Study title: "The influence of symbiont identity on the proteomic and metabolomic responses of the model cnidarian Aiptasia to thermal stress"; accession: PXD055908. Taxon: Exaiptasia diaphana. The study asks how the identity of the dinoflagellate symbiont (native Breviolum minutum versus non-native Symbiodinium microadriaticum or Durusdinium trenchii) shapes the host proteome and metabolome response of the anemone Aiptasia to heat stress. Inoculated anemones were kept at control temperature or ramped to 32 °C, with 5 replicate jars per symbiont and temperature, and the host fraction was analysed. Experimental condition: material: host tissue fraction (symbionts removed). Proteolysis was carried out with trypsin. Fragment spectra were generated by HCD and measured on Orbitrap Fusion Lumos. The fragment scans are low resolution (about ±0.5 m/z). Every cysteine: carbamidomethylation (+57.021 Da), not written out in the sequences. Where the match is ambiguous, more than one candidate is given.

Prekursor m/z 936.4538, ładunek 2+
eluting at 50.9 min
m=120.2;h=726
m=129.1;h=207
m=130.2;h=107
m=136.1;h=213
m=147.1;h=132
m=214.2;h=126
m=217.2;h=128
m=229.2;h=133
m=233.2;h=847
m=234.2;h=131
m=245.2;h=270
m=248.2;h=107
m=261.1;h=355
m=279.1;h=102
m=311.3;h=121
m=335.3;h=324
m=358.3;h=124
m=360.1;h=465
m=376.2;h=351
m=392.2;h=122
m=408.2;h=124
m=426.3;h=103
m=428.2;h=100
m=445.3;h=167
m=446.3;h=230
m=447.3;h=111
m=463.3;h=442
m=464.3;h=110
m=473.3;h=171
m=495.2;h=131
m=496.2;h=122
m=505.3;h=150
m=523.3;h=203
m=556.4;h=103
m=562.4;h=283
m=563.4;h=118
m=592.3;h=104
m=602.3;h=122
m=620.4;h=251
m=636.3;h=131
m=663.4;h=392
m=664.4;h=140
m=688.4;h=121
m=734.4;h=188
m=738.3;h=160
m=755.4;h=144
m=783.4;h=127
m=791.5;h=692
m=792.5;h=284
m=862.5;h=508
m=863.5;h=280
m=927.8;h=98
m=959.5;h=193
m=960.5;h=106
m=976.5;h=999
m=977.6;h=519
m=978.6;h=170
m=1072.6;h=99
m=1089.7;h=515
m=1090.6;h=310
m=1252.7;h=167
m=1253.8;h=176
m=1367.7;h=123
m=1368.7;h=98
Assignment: FLDEDYINAGATVQSTK, probability 0.99
PTMs: none
Molecular formula: C82H126N20O30
Precursor mass error: -1.0 ppm
Intensity explained: 71%
Bond coverage: 15 of 16
Source protein: NAD(P) transhydrogenase, mitochondrial (A0A913XUK3)
Measured neutral mass: 1870.893 Da
Explained peaks:
147.1  y1
248.2  y2
335.3  y3
463.3  y4
562.4  y5
663.4  y6
734.4  y7
791.5  y8
862.5  y9
976.5  y10
1089.7  y11
1252.7  y12
1367.7  y13
261.1  b2
376.2  b3
505.3  b4
620.4  b5
783.4  b6
129.1  y1-18
445.3  y4-18
446.3  y4-17
959.5  y10-17
1072.6  y11-17
358.3  b3-18
602.3  b5-18
233.2  a2
592.3  a5
755.4  a6
927.8  precursor-18^2+
136.1  imm. Y
464.3  y4 isotope
563.4  y5 isotope
664.4  y6 isotope
792.5  y8 isotope
863.5  y9 isotope
960.5  y10-17 isotope
977.6  y10 isotope
1090.6  y11 isotope
1368.7  y13 isotope